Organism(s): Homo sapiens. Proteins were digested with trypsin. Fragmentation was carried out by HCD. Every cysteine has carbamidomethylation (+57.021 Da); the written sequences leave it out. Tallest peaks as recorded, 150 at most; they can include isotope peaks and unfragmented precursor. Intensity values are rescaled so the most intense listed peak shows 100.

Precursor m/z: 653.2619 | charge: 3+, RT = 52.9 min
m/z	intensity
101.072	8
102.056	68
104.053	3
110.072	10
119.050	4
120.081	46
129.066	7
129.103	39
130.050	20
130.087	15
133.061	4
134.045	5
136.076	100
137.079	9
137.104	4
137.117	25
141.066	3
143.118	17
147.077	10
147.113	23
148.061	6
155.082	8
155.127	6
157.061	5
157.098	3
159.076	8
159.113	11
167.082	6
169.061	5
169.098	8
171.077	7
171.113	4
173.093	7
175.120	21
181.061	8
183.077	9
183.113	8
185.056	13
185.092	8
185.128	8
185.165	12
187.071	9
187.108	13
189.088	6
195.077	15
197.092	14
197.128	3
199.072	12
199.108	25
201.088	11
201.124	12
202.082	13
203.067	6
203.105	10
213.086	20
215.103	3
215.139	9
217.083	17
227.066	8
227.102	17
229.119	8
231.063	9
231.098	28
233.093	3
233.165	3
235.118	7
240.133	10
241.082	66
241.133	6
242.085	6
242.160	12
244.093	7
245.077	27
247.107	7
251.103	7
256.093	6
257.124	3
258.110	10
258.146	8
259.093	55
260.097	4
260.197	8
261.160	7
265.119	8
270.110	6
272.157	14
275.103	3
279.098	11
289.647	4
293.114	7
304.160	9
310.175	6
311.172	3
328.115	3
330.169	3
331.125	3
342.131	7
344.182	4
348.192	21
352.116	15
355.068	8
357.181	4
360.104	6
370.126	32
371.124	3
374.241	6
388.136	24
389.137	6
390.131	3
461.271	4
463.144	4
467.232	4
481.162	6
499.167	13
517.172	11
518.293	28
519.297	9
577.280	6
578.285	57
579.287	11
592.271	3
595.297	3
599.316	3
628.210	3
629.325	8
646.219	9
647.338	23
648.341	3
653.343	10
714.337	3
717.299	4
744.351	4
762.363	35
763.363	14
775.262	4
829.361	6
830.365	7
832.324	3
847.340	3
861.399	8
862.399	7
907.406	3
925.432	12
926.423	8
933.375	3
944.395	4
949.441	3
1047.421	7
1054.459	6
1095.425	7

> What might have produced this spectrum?
EEEEEEEEYDEGSNLK, firm, 99%

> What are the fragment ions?
136.08 is Y immonium, 102.06 is a1, 241.08 is b2-H2O, 259.09 is b2, 129.10 is y1-H2O, 762.36 is y7, 370.13 is b3-H2O, 231.10 is a2, 518.29 is y5, 388.14 is b3, 647.34 is y6, 147.11 is y1, 130.09 is y1-NH3, 763.36 is y7 M+1, 499.17 is b4-H2O, 925.43 is y8, 517.17 is b4, 137.08 is Y immonium M+1, 646.22 is b5, 519.30 is y5 M+1, 629.33 is y6-H2O, 260.20 is y2, 374.24 is y3, 242.09 is b2-H2O M+1, 1054.46 is y9, 389.14 is b3 M+1, 260.10 is b2 M+1, 744.35 is y7-H2O, 461.27 is y4, 775.26 is b6, 648.34 is y6 M+1, 907.41 is y8-H2O, 628.21 is b5-H2O

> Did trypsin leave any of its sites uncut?
Count: 0.